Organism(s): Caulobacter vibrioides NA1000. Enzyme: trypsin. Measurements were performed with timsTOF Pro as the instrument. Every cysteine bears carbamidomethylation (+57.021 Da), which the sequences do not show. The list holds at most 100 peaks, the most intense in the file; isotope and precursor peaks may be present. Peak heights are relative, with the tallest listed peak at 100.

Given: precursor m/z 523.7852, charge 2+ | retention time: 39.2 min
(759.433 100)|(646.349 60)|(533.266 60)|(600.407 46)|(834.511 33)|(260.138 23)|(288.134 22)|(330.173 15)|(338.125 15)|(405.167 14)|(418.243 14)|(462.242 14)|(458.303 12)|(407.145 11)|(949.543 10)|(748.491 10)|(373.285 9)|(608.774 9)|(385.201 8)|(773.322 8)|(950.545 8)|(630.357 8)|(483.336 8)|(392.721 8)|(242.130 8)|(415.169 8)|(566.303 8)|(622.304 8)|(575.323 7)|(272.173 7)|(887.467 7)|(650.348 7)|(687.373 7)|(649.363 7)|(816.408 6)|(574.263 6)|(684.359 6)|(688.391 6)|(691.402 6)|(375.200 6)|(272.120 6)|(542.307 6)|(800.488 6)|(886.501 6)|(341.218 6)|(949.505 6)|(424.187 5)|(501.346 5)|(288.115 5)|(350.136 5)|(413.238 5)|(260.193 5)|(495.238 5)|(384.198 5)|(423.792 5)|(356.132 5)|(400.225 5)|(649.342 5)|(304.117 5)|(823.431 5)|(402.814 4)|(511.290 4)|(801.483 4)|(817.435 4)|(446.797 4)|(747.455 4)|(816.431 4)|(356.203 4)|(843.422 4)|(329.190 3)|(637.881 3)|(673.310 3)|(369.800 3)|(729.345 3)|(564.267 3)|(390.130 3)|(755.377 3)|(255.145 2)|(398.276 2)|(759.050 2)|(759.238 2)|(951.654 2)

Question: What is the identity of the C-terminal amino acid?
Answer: Arginine (R).

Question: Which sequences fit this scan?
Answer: TWLLDAATR, 99%

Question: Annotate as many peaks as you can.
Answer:
418.243 y4
533.266 y5
646.349 y6
759.433 y7
288.134 b2
329.190 y3-H2O
330.173 y3-NH3
400.225 y4-H2O
260.138 a2
413.238 internal LLDA

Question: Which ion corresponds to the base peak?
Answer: Ion y7 is the peak at m/z 759.433: the last 7 residues (LLDAATR), charge 1+.

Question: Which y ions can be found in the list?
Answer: y4, y5, y6 and y7.

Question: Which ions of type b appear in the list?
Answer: b2.